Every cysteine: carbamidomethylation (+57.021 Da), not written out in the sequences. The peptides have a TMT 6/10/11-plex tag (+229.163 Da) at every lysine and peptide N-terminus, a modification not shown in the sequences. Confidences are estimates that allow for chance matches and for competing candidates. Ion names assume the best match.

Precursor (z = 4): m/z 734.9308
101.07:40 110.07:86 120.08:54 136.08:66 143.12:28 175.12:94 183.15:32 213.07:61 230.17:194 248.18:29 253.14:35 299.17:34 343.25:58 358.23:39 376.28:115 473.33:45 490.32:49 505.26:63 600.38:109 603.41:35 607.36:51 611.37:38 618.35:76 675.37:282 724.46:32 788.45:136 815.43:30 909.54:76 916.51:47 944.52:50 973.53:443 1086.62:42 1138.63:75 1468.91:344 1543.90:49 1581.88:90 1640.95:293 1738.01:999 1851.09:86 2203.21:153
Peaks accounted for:
175.12  y1 +R
600.38  y5
944.52  y8 +TQD
1543.90  y11 +KIE
1640.95  y12 +P
1738.01  y13 +P
1851.09  y14 +L
358.23  b1 +Q
505.26  b2 +M(+15.99)
618.35  b3 +L
675.37  b4 +G
788.45  b5 +L
916.51  b6 +Q
973.53  b7 +G
1086.62  b8 +L
611.37  b4-CH4SO
724.46  b5-CH4SO
909.54  b7-CH4SO
299.17  internal GLQ
101.07  imm. Q
230.17  cleaved tag
Putative peptide: QM(+15.99)LGLQGLLPPKIETQDIQALR, 99%
Modified residues: oxidation on M2
Error: +0.2 ppm
Bond coverage: 14 of 21
Protein: NAD-dependent malic enzyme, mitochondrial (ME2, P23368)
Location: 46-67
Neutral mass: 2935.694 Da

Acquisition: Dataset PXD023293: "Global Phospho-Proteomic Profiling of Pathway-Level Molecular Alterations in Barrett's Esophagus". Sample: Homo sapiens. The sample: material: esophageal biopsy; multiplexed: Barrett's esophagus, paired adjacent normal and non-Barrett's control biopsies. Protease for the digest: trypsin. Source instrument: Q Exactive HF-X. These are deconvoluted peaks, so an ion of higher charge, the precursor included, can appear at its 1+ m/z.